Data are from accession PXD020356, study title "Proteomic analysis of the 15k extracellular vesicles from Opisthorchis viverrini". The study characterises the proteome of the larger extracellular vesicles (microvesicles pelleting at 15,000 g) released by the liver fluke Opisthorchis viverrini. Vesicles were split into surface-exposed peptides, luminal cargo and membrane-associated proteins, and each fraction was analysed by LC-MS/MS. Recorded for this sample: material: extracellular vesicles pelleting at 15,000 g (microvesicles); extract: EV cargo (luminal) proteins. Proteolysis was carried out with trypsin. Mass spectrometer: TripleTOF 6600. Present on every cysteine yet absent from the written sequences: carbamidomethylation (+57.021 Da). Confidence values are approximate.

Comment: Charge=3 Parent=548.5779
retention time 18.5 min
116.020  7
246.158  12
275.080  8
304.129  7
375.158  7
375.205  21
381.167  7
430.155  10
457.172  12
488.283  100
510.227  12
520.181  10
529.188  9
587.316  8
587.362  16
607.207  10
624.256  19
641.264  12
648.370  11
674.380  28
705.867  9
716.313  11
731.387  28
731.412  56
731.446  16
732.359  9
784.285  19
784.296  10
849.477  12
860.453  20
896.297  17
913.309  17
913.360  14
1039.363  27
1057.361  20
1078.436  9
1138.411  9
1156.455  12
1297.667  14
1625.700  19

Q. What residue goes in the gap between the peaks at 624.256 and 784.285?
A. A gap of 160.029 fits cysteine (C) with carbamidomethylation, residue mass 160.031.

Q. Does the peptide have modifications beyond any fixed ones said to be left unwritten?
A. No modification to report.

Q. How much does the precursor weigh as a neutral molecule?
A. Multiplying (m/z − 1.00728) by 3 gives a neutral mass of 1642.712 Da.

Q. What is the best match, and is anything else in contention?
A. GHWENCEGSVIEAR
Match confidence: 99%
Other candidates: nothing close

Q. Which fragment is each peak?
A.
| m/z | ion |
|---|---|
| 246.158 | y2 |
| 275.080 | int. NC |
| 375.205 | y3 |
| 381.167 | b3 |
| 457.172 | b7²⁺ |
| 488.283 | y4 |
| 520.181 | b9-H2O²⁺ |
| 529.188 | b9²⁺ |
| 587.362 | y5 |
| 624.256 | b5 |
| 674.380 | y6 |
| 716.313 | y12-H2O²⁺ |
| 731.412 | y7 |
| 784.285 | b6 |
| 860.453 | y8 |
| 896.297 | b7-NH3 |
| 913.309 | b7 |
| 1039.363 | b9-H2O |
| 1057.361 | b9 |
| 1156.455 | b10 |

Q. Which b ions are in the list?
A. b3, b5, b6, b7, b9 and b10.

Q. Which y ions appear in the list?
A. y2, y3, y4, y5, y6, y7 and y8.

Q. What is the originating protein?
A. Uncharacterized protein (X801_01624, A0A1S8X6W9), residues 37 to 50; number of other genes with the same peptide: 1.

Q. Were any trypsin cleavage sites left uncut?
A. No missed sites.